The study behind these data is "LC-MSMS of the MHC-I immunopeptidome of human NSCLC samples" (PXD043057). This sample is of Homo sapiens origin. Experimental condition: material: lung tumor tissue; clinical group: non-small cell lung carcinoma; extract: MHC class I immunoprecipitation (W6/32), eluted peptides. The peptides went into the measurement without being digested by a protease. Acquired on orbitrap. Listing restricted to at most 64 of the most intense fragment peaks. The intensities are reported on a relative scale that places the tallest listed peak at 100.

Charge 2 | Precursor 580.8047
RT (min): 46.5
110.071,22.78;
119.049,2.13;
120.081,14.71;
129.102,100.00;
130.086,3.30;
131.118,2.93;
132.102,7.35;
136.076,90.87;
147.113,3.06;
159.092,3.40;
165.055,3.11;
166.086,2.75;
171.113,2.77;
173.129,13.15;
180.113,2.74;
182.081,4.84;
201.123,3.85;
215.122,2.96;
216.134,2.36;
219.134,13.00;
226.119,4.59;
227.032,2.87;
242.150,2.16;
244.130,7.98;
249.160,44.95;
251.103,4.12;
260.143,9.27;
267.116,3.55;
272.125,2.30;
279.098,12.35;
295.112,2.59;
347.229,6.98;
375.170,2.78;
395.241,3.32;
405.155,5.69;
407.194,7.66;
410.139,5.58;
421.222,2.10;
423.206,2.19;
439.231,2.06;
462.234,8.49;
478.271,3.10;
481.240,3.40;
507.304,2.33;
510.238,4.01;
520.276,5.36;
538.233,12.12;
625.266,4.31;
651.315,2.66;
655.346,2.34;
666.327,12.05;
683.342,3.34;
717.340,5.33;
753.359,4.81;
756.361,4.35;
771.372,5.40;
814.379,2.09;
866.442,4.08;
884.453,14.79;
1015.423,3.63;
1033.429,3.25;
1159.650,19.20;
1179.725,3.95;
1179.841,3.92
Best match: YIKDYMKSI
Certainty: almost certain, 99%
Mods: none
Chemical formula: C54H85N11O15S
Calculated monoisotopic mass: 1159.5947 Da
Mass error: +0.1 ppm
Share of listed intensity explained: 41%
Bonds covered: 7 of 8
Marked peaks: {"132.102": "y(1)", "136.076": "imm(Y)", "201.123": "y(2)-H2O", "219.134": "y(2)", "249.160": "a(2)", "347.229": "y(3)", "407.194": "internal-KDY", "410.139": "internal-DYM", "423.206": "internal-YMK", "478.271": "y(4)", "510.238": "internal-YMKS", "520.276": "b(4)", "538.233": "internal-KDYM", "655.346": "a(5)", "683.342": "b(5)", "756.361": "y(6)", "814.379": "b(6)", "866.442": "y(7)-H2O", "884.453": "y(7)"}